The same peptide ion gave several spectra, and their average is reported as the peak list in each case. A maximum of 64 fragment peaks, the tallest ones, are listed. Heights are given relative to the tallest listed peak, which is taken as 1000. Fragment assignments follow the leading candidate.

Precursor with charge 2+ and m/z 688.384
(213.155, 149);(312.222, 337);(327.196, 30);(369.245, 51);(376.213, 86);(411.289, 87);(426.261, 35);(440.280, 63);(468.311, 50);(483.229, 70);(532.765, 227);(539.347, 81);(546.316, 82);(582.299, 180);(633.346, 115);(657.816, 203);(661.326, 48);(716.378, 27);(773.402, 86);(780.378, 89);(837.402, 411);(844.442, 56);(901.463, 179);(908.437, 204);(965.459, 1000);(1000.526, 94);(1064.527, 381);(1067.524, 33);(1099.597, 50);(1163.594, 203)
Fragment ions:
213.155 b2
312.222 b3
327.196 VVGA internal
369.245 IVVG internal
376.213 y4
411.289 b4
468.311 b5
483.229 y11^2
532.765 y12^2
539.347 b6
546.316 y6
582.299 y13^2
633.346 y7
716.378 y8-CH4SO
773.402 y9-CH4SO
780.378 y8
837.402 y9
844.442 y10-CH4SO
901.463 y11-CH4SO
908.437 y10
965.459 y11
1000.526 b11
1064.527 y12
1099.597 y13-CH4SO
1163.594 y13
Peptide candidates:
- VIVVGAGM[+15.9949]SGISAAK (prob. 99%)
Backbone bonds with an ion: 9 of 14

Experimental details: The sample under study is from Zea mays. Fragmentation was carried out by CID.